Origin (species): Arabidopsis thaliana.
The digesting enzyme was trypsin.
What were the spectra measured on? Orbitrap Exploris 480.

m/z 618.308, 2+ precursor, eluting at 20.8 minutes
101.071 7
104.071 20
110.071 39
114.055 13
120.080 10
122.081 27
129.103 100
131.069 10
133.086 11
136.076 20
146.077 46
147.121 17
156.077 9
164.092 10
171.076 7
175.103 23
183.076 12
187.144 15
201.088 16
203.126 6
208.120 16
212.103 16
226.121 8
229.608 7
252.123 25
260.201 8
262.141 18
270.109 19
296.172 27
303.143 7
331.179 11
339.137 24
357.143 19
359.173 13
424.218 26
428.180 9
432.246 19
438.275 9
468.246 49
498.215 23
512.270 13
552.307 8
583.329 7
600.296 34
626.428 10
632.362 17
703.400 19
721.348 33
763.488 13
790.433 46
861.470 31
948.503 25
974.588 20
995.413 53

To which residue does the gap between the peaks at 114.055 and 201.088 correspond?
That is a gap of 87.033, so it matches serine (S) (residue mass 87.032).

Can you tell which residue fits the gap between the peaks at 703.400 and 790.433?
Subtraction gives 87.033, which matches the residue mass of serine (S) (87.032).

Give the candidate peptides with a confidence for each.
[+42.0106]-ASSSASATVAVDK (99%)

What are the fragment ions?
mz,ion
129.103,y1-H2O
790.433,y8
861.470,y9
948.503,y10
270.109,b3-H2O
432.246,y4
703.400,y7
357.143,b4-H2O
262.141,y2
632.362,y6
201.088,b2
114.055,b1
183.076,b2-H2O
428.180,b5-H2O